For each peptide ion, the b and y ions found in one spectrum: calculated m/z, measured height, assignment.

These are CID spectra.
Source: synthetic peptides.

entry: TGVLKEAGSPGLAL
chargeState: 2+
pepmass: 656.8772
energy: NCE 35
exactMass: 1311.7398
mzs: [203.139,258.145,316.223,371.229,470.297,471.766,499.324,528.308,555.811,557.329,577.843,591.330,606.353,614.351,628.366,685.388,699.404,756.425,814.430,843.457,940.510,942.525,997.531,1055.609,1110.615,1181.652]
intensities: [4,8,2,8,93,20,15,5,36,25,10,86,7,29,22,6,41,30,11,100,3,11,7,8,23,2]
annotation: ["y2","b3","y3","b4","y5","y10^2","b5","y11^2","b12^2","y6","y12^2","b13^2","y13^2","y7","b6","y8","b7","b8","y9","b9","b10","y10","b11","y11","b12","b13"]

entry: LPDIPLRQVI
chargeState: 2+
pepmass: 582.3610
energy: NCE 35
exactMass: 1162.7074
mzs: [211.144,326.171,363.237,403.250,419.779,439.255,467.279,515.330,516.814,525.819,536.308,628.414,649.392,725.467,805.493,838.551,933.552,953.578,1032.620,1050.631]
intensities: [3,37,6,2,2,34,9,4,86,53,3,2,2,100,3,7,4,14,4,3]
annotation: ["b2","b3","y6^2","b7^2","y7^2","b4","b8^2","y4","b9^2","y9^2","b5","y5","b6","y6","b7","y7","b8","y8","b9","y9"]

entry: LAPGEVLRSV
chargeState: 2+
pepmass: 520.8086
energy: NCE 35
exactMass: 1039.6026
mzs: [185.128,361.219,428.748,462.269,474.303,680.398,836.499,856.489,923.531]
intensities: [1,2,100,6,1,1,2,4,1]
annotation: ["b2","y3","y8^2","b9^2","y4","b7","b8","y8","b9"]

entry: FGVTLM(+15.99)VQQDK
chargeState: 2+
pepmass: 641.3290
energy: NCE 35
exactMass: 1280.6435
mzs: [205.097,262.140,304.166,390.198,405.213,439.226,489.750,518.297,539.284,567.795,617.325,665.333,764.361,877.445,892.460,978.492,1020.518,1077.561,1134.582,1135.545]
intensities: [9,11,10,17,9,5,12,66,62,16,49,10,100,51,23,89,15,6,5,14]
annotation: ["b2","y2","b3","y3","b4","y7^2","y8^2","b5","y9^2","y10^2","y5","b6","y6","y7","b8","y8","b9","y9","y10","b10"]

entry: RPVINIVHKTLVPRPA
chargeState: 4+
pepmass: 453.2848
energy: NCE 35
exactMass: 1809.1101
mzs: [187.108,220.634,254.161,270.169,290.682,326.711,340.210,343.209,347.224,353.230,373.233,377.235,386.908,396.758,410.928,424.603,440.262,441.282,465.288,466.314,486.637,489.977,509.811,519.659,529.335,539.330,552.010,559.346,574.361,579.859,580.357,615.888,636.401,652.414,672.909,685.935,693.441,753.462,792.509]
intensities: [2,12,5,2,5,2,3,6,14,12,6,2,2,8,4,10,100,29,2,10,3,2,31,4,10,5,7,39,4,14,36,13,9,2,10,17,16,3,5]
annotation: ["y2","y4^2","b2","y5^2","b5^2","y6^2","y9^3","y3","b6^2","b3","y10^3","y7^2","b10^3","b7^2","y11^3","b11^3","y4","y8^2","b8^2","b4","y13^3","b13^3","y9^2","y14^3","b9^2","y5","y15^3","y10^2","b15^3","b10^2","b5","y11^2","b11^2","y6","y12^2","b12^2","b6","y7","b7"]

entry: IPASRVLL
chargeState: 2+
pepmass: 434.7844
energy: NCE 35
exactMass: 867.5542
mzs: [211.144,312.695,369.213,378.242,587.388,624.383,658.425,737.467,755.477]
intensities: [4,5,13,100,3,3,16,2,10]
annotation: ["b2","b6^2","b4","y7^2","y5","b6","y6","b7","y7"]

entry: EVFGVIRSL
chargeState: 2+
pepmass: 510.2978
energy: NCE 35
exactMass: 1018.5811
mzs: [219.134,229.118,375.235,376.187,396.242,433.208,444.751,445.777,488.319,532.277,587.388,644.409,645.361,791.477,801.462]
intensities: [5,8,25,6,37,3,2,1,100,12,9,23,9,29,6]
annotation: ["y2","b2","y3","b3","y7^2","b4","b8^2","y8^2","y4","b5","y5","y6","b6","y7","b7"]

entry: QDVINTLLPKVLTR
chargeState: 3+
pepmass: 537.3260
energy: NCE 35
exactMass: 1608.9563
mzs: [357.237,413.779,456.245,470.321,520.845,570.288,577.866,634.408,683.943,713.467,741.456]
intensities: [33,33,13,7,67,7,80,100,33,7,7]
annotation: ["y6^2","y7^2","b4","y8^2","y9^2","b5","y10^2","y11^2","y12^2","y6","y13^2"]

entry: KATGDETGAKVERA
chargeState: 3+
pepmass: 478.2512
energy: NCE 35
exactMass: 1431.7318
mzs: [200.139,246.156,301.187,337.203,358.208,365.714,375.199,380.677,416.196,474.267,480.759,529.777,538.273,566.783,594.299,602.278,617.307,652.826,673.399,703.326,730.421,760.347,831.384]
intensities: [2,5,8,2,1,7,9,2,48,1,5,4,7,25,10,19,60,100,2,1,7,2,7]
annotation: ["b2","y2","b3","y6^2","b4","y7^2","y3","b8^2","b9^2","y4","y9^2","b11^2","y10^2","y11^2","b12^2","b6","y12^2","y13^2","y6","b7","y7","b8","b9"]

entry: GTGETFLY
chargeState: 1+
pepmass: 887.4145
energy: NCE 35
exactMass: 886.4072
mzs: [446.188,543.281,593.257,706.341,729.345]
intensities: [9,9,39,100,4]
annotation: ["b5","y4","b6","b7","y6"]

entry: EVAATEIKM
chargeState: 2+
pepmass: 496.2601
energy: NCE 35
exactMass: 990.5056
mzs: [150.058,229.118,278.153,300.155,311.167,346.686,371.193,382.205,391.237,421.735,431.739,472.240,520.280,601.283,621.328,692.365,714.367,763.402,842.462]
intensities: [24,10,53,3,1,1,8,16,31,16,4,16,51,5,100,27,27,47,28]
annotation: ["y1","b2","y2","b3","y5^2","y6^2","b4","y7^2","y3","b8^2","y8^2","b5","y4","b6","y5","y6","b7","y7","b8"]

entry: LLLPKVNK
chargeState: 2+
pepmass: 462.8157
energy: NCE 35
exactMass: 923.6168
mzs: [147.113,227.175,244.663,261.156,293.190,340.259,349.732,360.224,406.274,488.319,585.372,664.476,698.456,778.519,811.540]
intensities: [3,59,3,5,15,14,59,2,16,3,100,8,57,4,3]
annotation: ["y1","b2","y4^2","y2","y5^2","b3","y6^2","y3","y7^2","y4","y5","b6","y6","b7","y7"]

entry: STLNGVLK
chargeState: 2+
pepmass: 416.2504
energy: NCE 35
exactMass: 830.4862
mzs: [147.113,189.087,260.197,302.171,322.211,359.265,372.734,530.330,572.304,643.414,685.388,744.461]
intensities: [6,29,8,6,6,3,7,26,2,100,4,2]
annotation: ["y1","b2","y2","b3","y6^2","y3","y7^2","y5","b6","y6","b7","y7"]